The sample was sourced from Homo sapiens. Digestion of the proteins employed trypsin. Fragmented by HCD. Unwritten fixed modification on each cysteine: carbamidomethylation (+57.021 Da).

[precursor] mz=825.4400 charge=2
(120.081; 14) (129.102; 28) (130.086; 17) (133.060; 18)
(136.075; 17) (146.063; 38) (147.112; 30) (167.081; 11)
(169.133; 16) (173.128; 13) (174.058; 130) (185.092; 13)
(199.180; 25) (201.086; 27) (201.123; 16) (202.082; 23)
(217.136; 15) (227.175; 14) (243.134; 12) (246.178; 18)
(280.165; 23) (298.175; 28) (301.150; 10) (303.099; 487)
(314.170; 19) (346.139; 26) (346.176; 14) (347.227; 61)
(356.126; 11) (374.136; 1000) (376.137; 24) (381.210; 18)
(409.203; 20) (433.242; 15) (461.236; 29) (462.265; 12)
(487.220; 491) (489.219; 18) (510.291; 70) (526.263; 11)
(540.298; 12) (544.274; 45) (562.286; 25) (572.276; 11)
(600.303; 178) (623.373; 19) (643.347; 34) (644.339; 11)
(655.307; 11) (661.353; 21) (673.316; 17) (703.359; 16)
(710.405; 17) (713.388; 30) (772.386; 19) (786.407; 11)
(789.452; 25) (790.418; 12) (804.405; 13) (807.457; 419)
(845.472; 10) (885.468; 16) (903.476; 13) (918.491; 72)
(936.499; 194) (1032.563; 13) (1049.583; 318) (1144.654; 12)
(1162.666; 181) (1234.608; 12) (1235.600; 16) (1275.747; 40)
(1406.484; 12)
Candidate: (carb)-MEALILEPSLYTVK [near certain, 99%]
PTMs: carbamylation on the N-terminus
Elemental formula: C75H124N16O23S
Monoisotopic mass: 1648.8746 Da
Mass error: -5.5 ppm
Backbone bonds with an ion: 11 of 13
Protein: Coatomer subunit zeta-1 (COPZ1, P61923)
Order not fixed by the main ion series: M1-A3
Peak assignments:
129.10: y1-H2O
130.09: y1-NH3
136.08: Imm-Y
147.11: y1
246.18: y2
280.17: int PSL-H2O
298.18: int PSL
314.17: int EAL
347.23: y3
461.24: int PSLY
510.29: y4
562.29: int PSLYT
623.37: y5
661.35: int PSLYTV
710.41: y6
789.45: y7-H2O
807.46: y7
918.49: y8-H2O
936.50: y8
1032.56: y9-NH3
1049.58: y9
1144.65: y10-H2O
1162.67: y10
1275.75: y11